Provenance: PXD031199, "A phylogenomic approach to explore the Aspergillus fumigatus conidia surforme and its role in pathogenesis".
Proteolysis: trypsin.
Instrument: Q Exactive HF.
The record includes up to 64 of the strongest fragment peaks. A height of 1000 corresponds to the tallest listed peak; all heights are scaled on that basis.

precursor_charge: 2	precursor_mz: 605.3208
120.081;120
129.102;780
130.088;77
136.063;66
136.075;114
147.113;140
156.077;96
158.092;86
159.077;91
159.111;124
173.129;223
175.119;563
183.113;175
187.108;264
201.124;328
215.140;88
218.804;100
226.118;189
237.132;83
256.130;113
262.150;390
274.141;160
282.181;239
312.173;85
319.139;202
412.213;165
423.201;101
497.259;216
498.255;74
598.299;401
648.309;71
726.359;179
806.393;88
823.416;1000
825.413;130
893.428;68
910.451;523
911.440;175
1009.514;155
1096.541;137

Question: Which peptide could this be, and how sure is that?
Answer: ISVSPQTGQHR [99%]

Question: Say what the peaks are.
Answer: y1-NH3 (158.092); internal TG (159.077); internal SV-CO (159.111); a2 (173.129); y1 (175.119); b2-H2O (183.113); internal SV (187.108); b2 (201.124); internal PQ (226.118); internal SVS-H2O (256.130); internal SVS (274.141); b3-H2O (282.181); y2 (312.173); y7²⁺ (412.213); y4 (497.259); y5 (598.299); y6 (726.359); y7-NH3 (806.393); y7 (823.416); y8-NH3 (893.428); y8 (910.451); y9 (1009.514); y10 (1096.541)

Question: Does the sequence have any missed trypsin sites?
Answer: None.

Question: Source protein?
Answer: Woronin body major protein hexA (hexA, Q4WUL0, Aspergillus fumigatus), residues 418 to 428 (not unique: other genes encoding it, 10).

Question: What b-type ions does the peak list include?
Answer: b2.